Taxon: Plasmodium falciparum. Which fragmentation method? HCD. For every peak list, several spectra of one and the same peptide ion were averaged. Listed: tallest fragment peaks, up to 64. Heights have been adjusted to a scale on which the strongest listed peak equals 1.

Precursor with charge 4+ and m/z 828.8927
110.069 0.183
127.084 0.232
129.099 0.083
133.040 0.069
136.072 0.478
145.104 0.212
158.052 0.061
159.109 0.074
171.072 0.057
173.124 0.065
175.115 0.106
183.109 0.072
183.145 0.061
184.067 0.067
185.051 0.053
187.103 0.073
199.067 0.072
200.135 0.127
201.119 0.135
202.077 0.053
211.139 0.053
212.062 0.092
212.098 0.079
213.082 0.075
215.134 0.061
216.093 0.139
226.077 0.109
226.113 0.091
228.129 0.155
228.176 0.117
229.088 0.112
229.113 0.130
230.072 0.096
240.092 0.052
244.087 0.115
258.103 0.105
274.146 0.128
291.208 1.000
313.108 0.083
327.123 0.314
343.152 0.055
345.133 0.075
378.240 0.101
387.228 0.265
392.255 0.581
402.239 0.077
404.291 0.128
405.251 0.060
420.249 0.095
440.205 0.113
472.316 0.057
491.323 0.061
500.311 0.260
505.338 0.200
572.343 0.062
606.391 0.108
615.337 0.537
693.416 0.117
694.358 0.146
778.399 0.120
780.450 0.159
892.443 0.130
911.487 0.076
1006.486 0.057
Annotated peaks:
ion	m/z
y1	291.208
y2	392.255
y3	505.338
y4	606.391
y5	693.416
y6	780.450
y7	911.487
b1	274.146
b2	387.228
b3	500.311
b4	615.337
b5	778.399
b6	892.443
b7	1006.486
a3	472.316
int(SV-CO)	159.109
int(SV)	187.103
int(NL-CO)	200.135
int(ID-CO)	201.119
int(DN-CO)	202.077
int(TL)	215.134
int(TN)	216.093
int(NE-H2O)	226.077
int(NL)	228.129
int(NN)	229.088
int(ID)	229.113
int(DN)	230.072
int(NE)	244.087
int(ETN-H2O)	327.123
int(NLD)	343.152
int(ETN)	345.133
Imm-C(cam)	133.040
Imm-Y	136.072
intact tag	145.104
Matches:
1) [iTRAQ4plex]-ELIDYNNESVETNLDNC[Carbamidomethyl]SFMSSTLTK[iTRAQ4plex] (prob. 99%)
PTMs: an iTRAQ 4-plex tag on the N-terminus, carbamidomethylation on C17 and an iTRAQ 4-plex tag on K26 | Elemental formula: C134[13C]6H222N34[15N]2O52S2 | Calculated mass: 3311.5417 Da